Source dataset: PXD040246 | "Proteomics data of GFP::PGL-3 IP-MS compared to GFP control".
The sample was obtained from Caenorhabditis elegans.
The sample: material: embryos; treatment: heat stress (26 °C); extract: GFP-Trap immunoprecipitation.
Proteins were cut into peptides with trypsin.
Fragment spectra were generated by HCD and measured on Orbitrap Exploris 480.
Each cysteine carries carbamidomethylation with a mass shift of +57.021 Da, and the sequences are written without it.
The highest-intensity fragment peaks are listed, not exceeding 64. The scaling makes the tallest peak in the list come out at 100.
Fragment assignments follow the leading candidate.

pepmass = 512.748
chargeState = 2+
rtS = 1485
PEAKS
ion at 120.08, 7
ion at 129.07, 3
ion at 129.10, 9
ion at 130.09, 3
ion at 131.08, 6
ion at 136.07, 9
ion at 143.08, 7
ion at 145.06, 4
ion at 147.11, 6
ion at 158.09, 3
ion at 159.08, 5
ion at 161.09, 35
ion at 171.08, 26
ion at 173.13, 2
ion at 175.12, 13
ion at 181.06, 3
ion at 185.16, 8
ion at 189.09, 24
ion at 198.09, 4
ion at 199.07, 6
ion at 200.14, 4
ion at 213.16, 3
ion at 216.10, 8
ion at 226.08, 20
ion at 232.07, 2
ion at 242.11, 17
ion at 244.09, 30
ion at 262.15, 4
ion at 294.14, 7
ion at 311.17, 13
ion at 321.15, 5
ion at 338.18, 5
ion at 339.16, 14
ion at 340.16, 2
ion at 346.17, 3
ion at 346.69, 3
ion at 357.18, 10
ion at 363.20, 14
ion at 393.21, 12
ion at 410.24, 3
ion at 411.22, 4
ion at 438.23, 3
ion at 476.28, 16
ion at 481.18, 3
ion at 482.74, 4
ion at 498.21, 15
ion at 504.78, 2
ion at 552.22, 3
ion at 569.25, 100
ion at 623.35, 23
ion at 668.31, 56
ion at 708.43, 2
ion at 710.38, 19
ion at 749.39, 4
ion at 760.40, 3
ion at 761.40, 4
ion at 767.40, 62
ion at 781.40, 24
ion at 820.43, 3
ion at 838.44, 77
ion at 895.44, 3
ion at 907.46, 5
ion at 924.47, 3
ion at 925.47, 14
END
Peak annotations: 175.12 y1 +R, 338.18 y2 +Y, 498.21 y3 +C, 569.25 y4 +A, 668.31 y5 +V, 781.40 y6 +L, 895.44 y7 +N, 244.09 b2 +EN, 357.18 b3 +L, 158.09 y1-17, 321.15 y2-17, 481.18 y3-17, 552.22 y4-17, 226.08 b2-18, 339.16 b3-18, 438.23 b4-18, 216.10 a2, 136.07 immonium Y
Leading candidate: ENLVACYR (prob. 99%)
Monoisotopic mass: 1023.4808 Da
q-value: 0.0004
Source protein: Macro domain-containing protein (B0035.3, Q17432)
Residues: 115-122
Protein's organism: Caenorhabditis elegans